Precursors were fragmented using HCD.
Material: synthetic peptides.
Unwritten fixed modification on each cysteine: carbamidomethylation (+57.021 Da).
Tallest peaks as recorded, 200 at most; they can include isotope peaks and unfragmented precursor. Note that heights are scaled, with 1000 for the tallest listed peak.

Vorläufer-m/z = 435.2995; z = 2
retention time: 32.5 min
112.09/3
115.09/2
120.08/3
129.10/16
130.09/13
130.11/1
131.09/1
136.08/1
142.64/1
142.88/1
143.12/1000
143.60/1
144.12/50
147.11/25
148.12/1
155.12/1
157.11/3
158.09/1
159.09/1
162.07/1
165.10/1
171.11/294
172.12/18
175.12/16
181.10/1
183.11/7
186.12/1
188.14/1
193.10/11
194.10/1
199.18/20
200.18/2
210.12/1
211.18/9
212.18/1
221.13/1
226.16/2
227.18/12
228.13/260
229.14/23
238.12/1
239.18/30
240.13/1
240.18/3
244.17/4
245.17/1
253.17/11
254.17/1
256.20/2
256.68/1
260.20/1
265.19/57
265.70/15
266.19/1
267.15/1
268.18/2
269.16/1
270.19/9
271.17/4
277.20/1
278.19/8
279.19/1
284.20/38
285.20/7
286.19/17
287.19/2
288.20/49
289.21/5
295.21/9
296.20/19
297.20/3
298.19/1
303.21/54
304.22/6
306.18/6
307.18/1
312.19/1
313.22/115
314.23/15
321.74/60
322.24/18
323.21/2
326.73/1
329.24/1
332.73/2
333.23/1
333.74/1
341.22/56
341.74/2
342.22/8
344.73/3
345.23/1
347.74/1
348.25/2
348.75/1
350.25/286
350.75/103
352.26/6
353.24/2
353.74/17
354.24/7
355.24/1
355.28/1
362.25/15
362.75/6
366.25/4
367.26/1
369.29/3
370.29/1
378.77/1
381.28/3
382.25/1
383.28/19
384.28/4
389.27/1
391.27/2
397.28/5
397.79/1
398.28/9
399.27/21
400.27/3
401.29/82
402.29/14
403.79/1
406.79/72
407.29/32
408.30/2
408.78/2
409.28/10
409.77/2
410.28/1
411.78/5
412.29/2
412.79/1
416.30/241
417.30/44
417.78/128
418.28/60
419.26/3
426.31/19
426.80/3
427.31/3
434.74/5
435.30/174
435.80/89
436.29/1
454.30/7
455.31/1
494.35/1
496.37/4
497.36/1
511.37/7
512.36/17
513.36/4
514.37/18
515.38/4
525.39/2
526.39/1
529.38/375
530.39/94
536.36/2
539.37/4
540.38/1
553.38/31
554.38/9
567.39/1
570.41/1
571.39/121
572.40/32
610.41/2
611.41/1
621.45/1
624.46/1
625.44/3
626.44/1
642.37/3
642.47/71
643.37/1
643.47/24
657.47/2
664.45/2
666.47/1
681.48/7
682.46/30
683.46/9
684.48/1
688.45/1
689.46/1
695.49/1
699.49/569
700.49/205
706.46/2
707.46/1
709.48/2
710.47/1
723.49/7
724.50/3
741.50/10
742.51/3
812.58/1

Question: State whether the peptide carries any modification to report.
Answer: No, nothing to report.

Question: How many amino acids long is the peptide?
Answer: 8 residues in total.

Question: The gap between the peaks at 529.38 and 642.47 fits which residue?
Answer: With a residue mass of 113.08, leucine or isoleucine (L/I) matches the gap of 113.09.

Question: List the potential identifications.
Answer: GLGLILRK (99%)

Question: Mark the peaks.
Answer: 143.12 = a2; 699.49 = y6; 529.38 = y4; 171.11 = b2; 350.25 = y6^2; 228.13 = b3; 416.30 = y3; 700.49 = y6 isotope; 435.30 = p^2; 313.22 = y5-17^2; 350.75 = y6^2 isotope; 530.39 = y4 isotope; 435.80 = p^2 isotope; 406.79 = y7^2; 642.47 = y5; 321.74 = y5^2; 265.19 = y4^2; 341.22 = b4; 303.21 = y2; 144.12 = a2 isotope; 417.30 = y3 isotope; 284.20 = internal LGL; 407.29 = y7^2 isotope; 682.46 = y6-17; 147.11 = y1; 643.47 = y5 isotope; 229.14 = b3 isotope; 399.27 = y3-17; 199.18 = internal LI-28; 426.31 = a5; 383.28 = internal ILR; 172.12 = b2 isotope; 322.24 = y5^2 isotope; 286.19 = y2-17; 353.74 = b7-17^2; 512.36 = y4-17; 129.10 = y1-18; 362.25 = b7^2; 265.70 = y4^2 isotope; 130.09 = y1-17; 227.18 = internal LI; 398.28 = y3-18; 683.46 = y6-17 isotope; 270.19 = internal LR; 342.22 = b4 isotope; 454.30 = b5; 511.37 = y4-18; 285.20 = y2-18; 723.49 = b7; 354.24 = b7-17^2 isotope; 362.75 = b7^2 isotope; 304.22 = y2 isotope; 397.28 = internal LGLI; 513.36 = y4-17 isotope; 384.28 = internal ILR isotope; 427.31 = a5 isotope; 625.44 = y5-17; 400.27 = y3-17 isotope; 112.09 = imm R-17; 724.50 = b7 isotope; 353.24 = b7-18^2; 200.18 = internal LI-28 isotope; 287.19 = y2-17 isotope; 323.21 = b4-18; 706.46 = b7-17; 341.74 = y6-17^2; 210.12 = b3-18; 455.31 = b5 isotope; 812.58 = y7; 148.12 = y1 isotope; 695.49 = a7; 130.11 = y1-18 isotope; 256.68 = y4-17^2; 626.44 = y5-17 isotope; 707.46 = b7-17 isotope; 567.39 = b6; 131.09 = y1-17 isotope

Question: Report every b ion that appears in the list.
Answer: b2, b3, b4, b5, b6 and b7.

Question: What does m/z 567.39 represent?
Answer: At m/z 567.39: b6, corresponding to the first 6 residues (GLGLIL), charge 1+.